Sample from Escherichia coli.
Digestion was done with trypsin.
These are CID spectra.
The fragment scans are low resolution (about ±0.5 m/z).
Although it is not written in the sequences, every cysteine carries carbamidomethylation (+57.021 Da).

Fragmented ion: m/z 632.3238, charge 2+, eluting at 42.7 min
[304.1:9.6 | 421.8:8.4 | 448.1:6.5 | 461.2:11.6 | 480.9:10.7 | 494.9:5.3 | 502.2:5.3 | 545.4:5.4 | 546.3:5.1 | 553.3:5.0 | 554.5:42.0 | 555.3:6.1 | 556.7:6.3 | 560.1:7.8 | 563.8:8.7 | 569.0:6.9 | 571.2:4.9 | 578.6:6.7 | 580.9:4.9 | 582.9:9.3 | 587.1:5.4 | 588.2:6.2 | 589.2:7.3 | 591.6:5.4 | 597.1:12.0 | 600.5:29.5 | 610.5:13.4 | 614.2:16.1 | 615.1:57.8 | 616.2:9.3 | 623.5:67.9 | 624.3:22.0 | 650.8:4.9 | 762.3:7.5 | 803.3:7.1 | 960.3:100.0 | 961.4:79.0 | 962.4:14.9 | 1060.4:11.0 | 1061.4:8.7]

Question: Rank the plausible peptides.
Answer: VGM(ox)PTMAVTGVGK
Reliability: 0.99

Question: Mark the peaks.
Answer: b3 304.1; y5 461.2; y10++ 480.9; b5 502.2; y11++ 554.5; y6 560.1; y12++ 582.9; y7-NH3 614.2; b6-H2O 615.1; b6-H2O 13C 616.2; p-H2O++ 623.5; y8 762.3; b8 803.3; y10 960.3; b11 1060.4; b11 13C 1061.4

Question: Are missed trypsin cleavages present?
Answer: No, none.

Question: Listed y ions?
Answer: y5, y6, y8, y10, y11 and y12.

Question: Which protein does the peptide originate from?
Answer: 3-hydroxy-5-phosphonooxypentane-2,4-dione thiolase (lsrF, Q8XAZ1), residues 166 to 178.

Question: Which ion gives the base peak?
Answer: Assignment for m/z 960.3: y10, i.e. the last 10 residues (PTMAVTGVGK), charge 1+.